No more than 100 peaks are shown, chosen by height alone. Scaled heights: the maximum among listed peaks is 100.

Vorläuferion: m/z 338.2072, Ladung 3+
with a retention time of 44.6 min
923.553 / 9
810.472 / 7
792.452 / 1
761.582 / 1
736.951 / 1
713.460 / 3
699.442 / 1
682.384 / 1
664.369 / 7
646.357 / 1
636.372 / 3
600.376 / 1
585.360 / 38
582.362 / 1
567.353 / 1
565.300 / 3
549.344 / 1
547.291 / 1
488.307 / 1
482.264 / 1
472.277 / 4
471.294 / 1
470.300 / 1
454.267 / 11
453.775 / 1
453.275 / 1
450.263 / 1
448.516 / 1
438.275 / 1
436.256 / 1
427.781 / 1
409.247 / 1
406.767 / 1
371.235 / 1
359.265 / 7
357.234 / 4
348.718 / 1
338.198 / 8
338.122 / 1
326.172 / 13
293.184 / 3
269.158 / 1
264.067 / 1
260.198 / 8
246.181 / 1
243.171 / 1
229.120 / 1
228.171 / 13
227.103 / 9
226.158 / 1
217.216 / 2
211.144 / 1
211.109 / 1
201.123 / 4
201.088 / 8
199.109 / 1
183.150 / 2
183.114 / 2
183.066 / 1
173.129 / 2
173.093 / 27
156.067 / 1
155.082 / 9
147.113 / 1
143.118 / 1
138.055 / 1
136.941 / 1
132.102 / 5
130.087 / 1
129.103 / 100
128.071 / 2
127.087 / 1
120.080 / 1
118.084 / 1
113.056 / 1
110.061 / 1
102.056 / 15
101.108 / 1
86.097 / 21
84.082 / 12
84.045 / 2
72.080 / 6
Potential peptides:
#1 AEVKPEVKI | very high, 99%
Modifications: none
Calculated mass: 1011.5964 Da
Explained intensity: 49%
Neutral mass: 1011.600 Da
Order not shown by the fragments: none
Fragment ions:
m/z 72.080: imm V
m/z 84.045: imm E-H2O
m/z 84.082: imm K-NH3
m/z 86.097: imm L/I
m/z 101.108: imm K
m/z 102.056: imm E
m/z 132.102: y1
m/z 173.093: a2
m/z 201.088: b2
m/z 243.171: y2-NH3
m/z 260.198: y2
m/z 293.184: y5++
m/z 326.172: internal PEV
m/z 348.718: y6-NH3++
m/z 357.234: y6++
m/z 359.265: y3
m/z 406.767: y7++
m/z 454.267: internal EVKP
m/z 470.300: y4-H2O
m/z 471.294: y8++
m/z 488.307: y4
m/z 567.353: y5-H2O
m/z 585.360: y5
m/z 713.460: y6
m/z 923.553: y8-H2O

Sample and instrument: The origin of the sample is Homo sapiens. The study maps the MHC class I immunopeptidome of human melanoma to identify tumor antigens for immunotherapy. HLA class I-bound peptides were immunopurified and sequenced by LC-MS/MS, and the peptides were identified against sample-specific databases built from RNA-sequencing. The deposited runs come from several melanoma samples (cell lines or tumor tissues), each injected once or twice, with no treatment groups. Sample conditions: extract: MHC class I immunoprecipitated peptides. Enzyme field: none; sample not digested. Instrument of acquisition: orbitrap.